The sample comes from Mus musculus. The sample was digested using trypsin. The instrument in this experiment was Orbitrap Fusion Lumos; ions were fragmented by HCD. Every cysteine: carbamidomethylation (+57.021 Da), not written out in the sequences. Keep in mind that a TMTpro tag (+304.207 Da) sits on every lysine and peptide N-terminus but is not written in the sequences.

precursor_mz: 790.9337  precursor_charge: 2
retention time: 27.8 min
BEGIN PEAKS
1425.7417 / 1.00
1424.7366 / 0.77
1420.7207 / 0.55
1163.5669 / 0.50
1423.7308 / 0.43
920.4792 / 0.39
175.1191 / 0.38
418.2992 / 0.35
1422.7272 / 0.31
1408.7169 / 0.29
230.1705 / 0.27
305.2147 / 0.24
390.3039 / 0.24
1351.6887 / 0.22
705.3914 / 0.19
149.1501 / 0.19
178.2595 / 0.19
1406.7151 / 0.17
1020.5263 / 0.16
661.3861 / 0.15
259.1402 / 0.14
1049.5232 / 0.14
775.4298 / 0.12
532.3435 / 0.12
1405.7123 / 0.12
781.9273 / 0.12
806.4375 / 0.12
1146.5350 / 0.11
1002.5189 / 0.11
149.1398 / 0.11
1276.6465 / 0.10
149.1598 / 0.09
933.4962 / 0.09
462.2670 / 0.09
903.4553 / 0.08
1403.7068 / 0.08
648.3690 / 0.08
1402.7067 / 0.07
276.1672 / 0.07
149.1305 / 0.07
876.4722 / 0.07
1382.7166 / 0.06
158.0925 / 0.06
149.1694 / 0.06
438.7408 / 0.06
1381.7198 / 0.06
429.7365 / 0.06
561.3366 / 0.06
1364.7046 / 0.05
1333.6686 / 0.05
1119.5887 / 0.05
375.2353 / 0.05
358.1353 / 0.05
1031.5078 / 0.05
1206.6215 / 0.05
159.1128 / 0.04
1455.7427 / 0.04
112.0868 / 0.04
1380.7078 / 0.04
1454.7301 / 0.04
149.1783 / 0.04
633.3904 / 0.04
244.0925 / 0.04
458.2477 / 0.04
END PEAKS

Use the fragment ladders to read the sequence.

At charge 2+, a precursor m/z of 790.9337 gives a neutral mass of 1579.853 Da.

y ions, from the C-terminus, starting at water plus a proton (19.018):
y1 175.1191: +156.1013 = R
y2 276.1672: +101.0481 = T
y3 375.2353: +99.0681 = V
y4 462.2670: +87.0317 = S
y5 561.3366: +99.0696 = V
y6 648.3690: +87.0324 = S
y7 705.3914: +57.0224 = G
y8 806.4375: +101.0461 = T
y9 920.4792: +114.0417 = N
y10 1049.5232: +129.0440 = E
y11 1163.5669: +114.0437 = N
From the final y ion to the full peptide (MH+): 417.29 = L/I with the terminal +304.21

b series, N-terminal end first, starting from the mass of a proton (1.007):
b1 418.2992: +417.2919 = L/I with the terminal +304.21
b2 532.3435: +114.0443 = N
b3 661.3861: +129.0426 = E
b4 775.4298: +114.0437 = N
b5 876.4722: +101.0424 = T
b6 933.4962: +57.0240 = G
b7 1020.5263: +87.0301 = S
b8 1119.5887: +99.0624 = V
b9 1206.6215: +87.0328 = S
Gap from the last b ion to MH+ - H2O: 356.23 = a gap of unknown composition

The peptide that matches is INENTGSVSVTR, with a calculated mass of 1579.849 Da. The masses do not tell L from I, so that choice is not read from the ladders.

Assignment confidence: secure
Peak identities:
* 1163.57 = y(11)
* 920.48 = y(9)
* 175.12 = y(1)
* 418.30 = b(1)
* 305.21 = cleaved tag
* 390.30 = a(1)
* 705.39 = y(7)
* 1020.53 = b(7)
* 661.39 = b(3)
* 259.14 = y(2)-NH3
* 1049.52 = y(10)
* 775.43 = b(4)
* 532.34 = b(2)
* 781.93 = parent-H2O++
* 806.44 = y(8)
* 1146.54 = y(11)-NH3
* 1002.52 = b(7)-H2O
* 933.50 = b(6)
* 462.27 = y(4)
* 903.46 = y(9)-NH3
* 648.37 = y(6)
* 276.17 = y(2)
* 876.47 = b(5)
* 158.09 = y(1)-NH3
* 561.34 = y(5)
* 1119.59 = b(8)
* 375.24 = y(3)
* 358.14 = internal-NEN
* 1031.51 = y(10)-H2O
* 1206.62 = b(9)
* 112.09 = R-NH3 immonium
* 633.39 = a(3)
* 244.09 = internal-NE